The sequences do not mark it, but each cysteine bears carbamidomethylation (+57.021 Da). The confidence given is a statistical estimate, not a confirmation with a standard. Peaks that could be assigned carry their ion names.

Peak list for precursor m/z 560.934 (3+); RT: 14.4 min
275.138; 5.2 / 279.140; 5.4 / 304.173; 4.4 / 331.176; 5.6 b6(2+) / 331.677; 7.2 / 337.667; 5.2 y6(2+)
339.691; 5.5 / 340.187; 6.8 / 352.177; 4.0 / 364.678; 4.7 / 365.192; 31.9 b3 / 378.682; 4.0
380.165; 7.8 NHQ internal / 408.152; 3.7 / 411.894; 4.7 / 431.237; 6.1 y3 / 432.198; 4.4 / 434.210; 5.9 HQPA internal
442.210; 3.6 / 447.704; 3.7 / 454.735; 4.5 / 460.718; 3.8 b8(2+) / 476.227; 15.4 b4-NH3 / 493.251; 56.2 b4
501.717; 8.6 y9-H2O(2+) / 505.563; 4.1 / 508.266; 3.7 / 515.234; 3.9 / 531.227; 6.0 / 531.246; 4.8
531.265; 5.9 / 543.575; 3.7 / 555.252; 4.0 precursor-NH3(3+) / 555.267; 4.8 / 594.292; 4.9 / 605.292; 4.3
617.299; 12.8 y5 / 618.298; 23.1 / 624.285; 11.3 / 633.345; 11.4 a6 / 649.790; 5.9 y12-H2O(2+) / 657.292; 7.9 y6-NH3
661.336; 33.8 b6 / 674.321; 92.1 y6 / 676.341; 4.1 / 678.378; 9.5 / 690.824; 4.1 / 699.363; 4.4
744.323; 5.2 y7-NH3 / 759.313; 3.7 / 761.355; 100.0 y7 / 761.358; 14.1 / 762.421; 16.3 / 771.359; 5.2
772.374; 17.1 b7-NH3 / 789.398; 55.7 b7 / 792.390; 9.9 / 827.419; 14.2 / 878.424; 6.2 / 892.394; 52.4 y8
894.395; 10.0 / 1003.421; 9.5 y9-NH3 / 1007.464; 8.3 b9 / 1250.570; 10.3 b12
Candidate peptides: {"LNHQPAQMSGGEQQR": "very high"}
Modifications: none; Calculated mass: 1679.7798 Da; Share of listed intensity explained: 69%; Bond coverage: 8 of 14; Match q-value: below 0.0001; Precursor neutral mass: 1679.780 Da

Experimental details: The sample originates from Caulobacter vibrioides NA1000. The study examines how Caulobacter vibrioides delivers copper to its aa3-type and cbb3-type cytochrome c oxidases, including the roles of the FixI ATPase, the PccA chaperone, CtaG and the outer membrane receptor TccA. Label-free proteomics compared whole-cell proteomes of wild type and Cu-trafficking or oxidase mutants, and of cells grown aerobically or microaerobically in PYE medium. Sample details: strain: NA1000; material: whole cells. enzyme=trypsin. Instrument for these spectra: timsTOF Pro.